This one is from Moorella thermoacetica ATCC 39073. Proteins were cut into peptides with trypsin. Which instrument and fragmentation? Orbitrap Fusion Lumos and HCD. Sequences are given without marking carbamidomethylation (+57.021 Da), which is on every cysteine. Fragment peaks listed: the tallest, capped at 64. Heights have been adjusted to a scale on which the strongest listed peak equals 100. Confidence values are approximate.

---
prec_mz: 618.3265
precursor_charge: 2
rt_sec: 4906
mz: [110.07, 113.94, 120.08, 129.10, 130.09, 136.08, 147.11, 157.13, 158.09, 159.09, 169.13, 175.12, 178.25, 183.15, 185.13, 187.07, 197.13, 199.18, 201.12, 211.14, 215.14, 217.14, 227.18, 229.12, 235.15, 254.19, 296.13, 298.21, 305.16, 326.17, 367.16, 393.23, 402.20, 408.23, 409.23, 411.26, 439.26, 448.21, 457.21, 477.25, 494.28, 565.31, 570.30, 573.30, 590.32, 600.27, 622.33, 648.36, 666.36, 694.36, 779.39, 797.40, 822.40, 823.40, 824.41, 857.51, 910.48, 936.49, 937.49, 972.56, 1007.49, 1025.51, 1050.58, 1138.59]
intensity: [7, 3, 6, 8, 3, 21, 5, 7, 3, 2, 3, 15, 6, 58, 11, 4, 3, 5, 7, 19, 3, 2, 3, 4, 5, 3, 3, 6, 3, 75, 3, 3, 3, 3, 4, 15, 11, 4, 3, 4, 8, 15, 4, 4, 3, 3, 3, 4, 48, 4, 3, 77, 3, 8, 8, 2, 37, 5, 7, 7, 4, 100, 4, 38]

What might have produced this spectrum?
PLDIMTATAFR 0.99

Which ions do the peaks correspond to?
y(1) +R (175.12) | y(3) +AF (393.23) | y(4) +T (494.28) | y(5) +A (565.31) | y(6) +T (666.36) | y(7) +M (797.40) | y(8) +I (910.48) | y(9) +D (1025.51) | y(10) +L (1138.59) | b(2) +PL (211.14) | b(3) +D (326.17) | b(4) +I (439.26) | b(5) +M (570.30) | y(1)-NH3 (158.09) | y(2)-NH3 (305.16) | y(7)-H2O (779.39) | y(9)-H2O (1007.49) | a(2) (183.15) | a(4) (411.26) | int. LD-CO (201.12) | int. LD (229.12) | imm(F) (120.08)

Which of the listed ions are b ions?
b2, b3, b4 and b5.